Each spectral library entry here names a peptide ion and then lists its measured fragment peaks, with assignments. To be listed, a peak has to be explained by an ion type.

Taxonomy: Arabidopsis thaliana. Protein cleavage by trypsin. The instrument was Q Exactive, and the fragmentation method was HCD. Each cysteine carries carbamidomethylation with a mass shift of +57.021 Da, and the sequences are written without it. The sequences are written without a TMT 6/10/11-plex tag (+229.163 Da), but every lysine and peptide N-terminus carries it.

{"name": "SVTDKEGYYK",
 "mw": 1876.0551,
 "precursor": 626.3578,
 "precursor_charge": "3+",
 "mz_values": [230.17, 317.20, 376.28, 416.27, 539.34, 559.83, 588.34, 620.35, 623.37, 632.34, 669.87, 702.41, 731.41, 751.40, 759.42, 780.94, 888.46],
 "intensity_values": [100, 21, 30, 15, 20, 16, 12, 13, 78, 60, 14, 8, 16, 9, 29, 18, 11],
 "ann": ["whole tag", "b1", "y1", "b2", "y2", "b6^2", "b7^2", "precursor-18^3", "y6^2", "b4", "b8^2", "y3", "y8^2", "b9^2", "y4", "y9^2", "y5"]}
Match probability: 0.99

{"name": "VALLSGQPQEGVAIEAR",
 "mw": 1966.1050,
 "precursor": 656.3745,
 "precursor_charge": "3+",
 "mz_values": [145.06, 175.12, 198.12, 226.12, 230.17, 246.16, 329.24, 355.16, 400.28, 513.36, 526.77, 535.28, 559.32, 626.45, 715.41, 770.50, 844.45, 870.56, 898.55, 955.49, 972.52, 1069.56],
 "intensity_values": [17, 23, 14, 41, 25, 32, 22, 23, 38, 98, 14, 26, 37, 83, 75, 41, 83, 26, 72, 19, 73, 100],
 "ann": ["int(SG)", "y1", "int(QP-28)", "int(QP)", "whole tag", "y2", "b1", "int(PQE)", "b2", "b3", "y10-17^2", "y10^2", "y5", "b4", "y7", "b6", "y8", "a7", "b7", "y9-17", "y9", "y10"]}
Match probability: 0.99

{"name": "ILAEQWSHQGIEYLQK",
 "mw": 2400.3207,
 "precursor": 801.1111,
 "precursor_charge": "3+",
 "mz_values": [110.07, 159.09, 230.17, 343.25, 376.27, 504.33, 617.41, 656.40, 661.85, 690.36, 780.47, 784.48, 909.53, 1039.56, 1057.58, 1079.63, 1190.65],
 "intensity_values": [100, 41, 93, 24, 78, 30, 24, 30, 29, 50, 26, 66, 43, 23, 55, 60, 24],
 "ann": ["Imm-H", "Imm-W", "whole tag", "b1", "y1", "y2", "y3", "b4", "b9^2", "b10^2", "y4", "b5", "y5", "b7-18", "b7", "y7", "y8-17"]}
Match probability: 0.99

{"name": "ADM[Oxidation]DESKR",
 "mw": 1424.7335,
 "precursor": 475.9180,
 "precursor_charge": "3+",
 "mz_values": [175.12, 230.17, 310.21, 365.72, 374.73, 388.24, 416.23, 432.24, 454.59, 614.30, 678.29, 743.34],
 "intensity_values": [12, 11, 8, 3, 41, 9, 15, 3, 100, 26, 3, 3],
 "ann": ["y1", "whole tag", "y3^2", "y4-18^2", "y4^2", "a2", "b2", "y5^2", "precursor-64^3", "b4-64", "b4", "b5-64"]}
Match probability: 0.99